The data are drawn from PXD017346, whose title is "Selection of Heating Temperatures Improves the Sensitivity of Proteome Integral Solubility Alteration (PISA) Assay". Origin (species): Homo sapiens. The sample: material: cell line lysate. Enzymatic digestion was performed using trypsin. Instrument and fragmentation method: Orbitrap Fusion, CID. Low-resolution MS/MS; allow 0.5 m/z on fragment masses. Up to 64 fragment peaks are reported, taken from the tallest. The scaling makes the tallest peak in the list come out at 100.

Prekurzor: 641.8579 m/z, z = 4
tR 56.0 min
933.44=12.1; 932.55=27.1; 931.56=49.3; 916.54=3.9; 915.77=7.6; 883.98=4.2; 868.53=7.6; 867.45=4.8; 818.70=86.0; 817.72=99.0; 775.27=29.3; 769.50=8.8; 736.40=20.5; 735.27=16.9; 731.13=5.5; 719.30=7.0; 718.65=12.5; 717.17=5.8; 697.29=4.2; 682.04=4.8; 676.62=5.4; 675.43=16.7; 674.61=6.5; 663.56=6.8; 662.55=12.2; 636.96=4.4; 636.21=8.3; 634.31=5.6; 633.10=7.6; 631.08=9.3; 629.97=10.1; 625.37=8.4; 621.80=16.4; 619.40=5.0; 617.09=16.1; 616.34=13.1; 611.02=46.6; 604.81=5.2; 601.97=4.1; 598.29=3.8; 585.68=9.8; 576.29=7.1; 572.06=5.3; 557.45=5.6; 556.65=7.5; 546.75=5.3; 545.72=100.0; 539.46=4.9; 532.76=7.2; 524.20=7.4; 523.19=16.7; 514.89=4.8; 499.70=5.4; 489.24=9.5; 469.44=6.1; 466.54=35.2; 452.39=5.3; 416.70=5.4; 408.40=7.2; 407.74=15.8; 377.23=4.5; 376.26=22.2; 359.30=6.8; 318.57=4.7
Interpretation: (+229.16)-AGYITPVPGGVGPMTVAMLM(+15.99)K(+229.16), high
Chemical formula: C110[13C]8H196N24[15N]2O30S3
Monoisotopic mass: 2563.3982 Da
Share of listed intensity explained: 31%
Backbone bonds with an ion: 6 of 20
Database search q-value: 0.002
Residues whose order the peaks leave open: A1-T5, P6-V7, P8-V11, G12-M18
Matched peaks: y1 376.26; y1 M+1 377.23; y2 523.19; y2 M+1 524.20; b4-H2O 616.34; b11++ 621.80; y3 636.21; y10++ 662.55; b5 735.27; y14++ 817.72; b7 931.56; b7 M+1 932.55